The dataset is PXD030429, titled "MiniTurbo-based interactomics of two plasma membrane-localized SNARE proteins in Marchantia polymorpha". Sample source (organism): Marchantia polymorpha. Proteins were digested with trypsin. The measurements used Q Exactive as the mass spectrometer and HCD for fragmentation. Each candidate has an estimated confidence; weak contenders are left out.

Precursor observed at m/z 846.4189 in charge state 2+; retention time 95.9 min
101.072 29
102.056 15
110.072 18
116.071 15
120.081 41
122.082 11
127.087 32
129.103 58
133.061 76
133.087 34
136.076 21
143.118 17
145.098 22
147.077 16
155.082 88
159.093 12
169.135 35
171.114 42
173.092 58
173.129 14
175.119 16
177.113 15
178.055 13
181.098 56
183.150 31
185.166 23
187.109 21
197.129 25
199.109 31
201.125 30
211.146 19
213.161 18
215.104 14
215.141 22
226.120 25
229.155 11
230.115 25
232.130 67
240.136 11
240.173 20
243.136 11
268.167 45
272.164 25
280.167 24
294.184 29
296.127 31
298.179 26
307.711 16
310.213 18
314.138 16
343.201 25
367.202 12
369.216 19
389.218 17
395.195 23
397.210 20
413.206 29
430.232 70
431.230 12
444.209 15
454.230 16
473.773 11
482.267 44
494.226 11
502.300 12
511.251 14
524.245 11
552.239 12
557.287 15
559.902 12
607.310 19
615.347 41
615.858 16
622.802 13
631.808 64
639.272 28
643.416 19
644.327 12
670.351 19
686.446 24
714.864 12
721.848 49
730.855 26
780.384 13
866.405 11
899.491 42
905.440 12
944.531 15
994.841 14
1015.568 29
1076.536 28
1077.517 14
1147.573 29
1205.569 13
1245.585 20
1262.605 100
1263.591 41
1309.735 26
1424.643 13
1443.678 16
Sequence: GPIENLSDHLADPTVN (0.99)
Formula: C72H114N20O27; Calculated mass: 1690.8162 Da; Bonds covered: 9 of 15; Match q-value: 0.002; Observed mass: 1690.823 Da; Termini: one end was not made by the enzyme
Fragment annotation:
ion	m/z
b12	1262.61
b2	155.08
y1	133.06
y4	430.23
y2	232.13
b12^2	631.81
b14-H2O^2	721.85
b3	268.17
a2	127.09
int. DPT-H2O	296.13
y4-NH3	413.21
b11	1147.57
b10	1076.54
b14^2	730.86
int. PTV	298.18
int. PTV-H2O	280.17
b4	397.21
a3	240.17
b12-NH3	1245.59
b6-NH3	607.31
a4	369.22
H immonium	110.07
int. DPT	314.14
int. PIEN	454.23
b14-NH3	1443.68
int. ENLS	444.21
E immonium	102.06
b5	511.25
y2-NH3	215.10
b12-H2O^2	622.80
b15^2	780.38
b5-NH3	494.23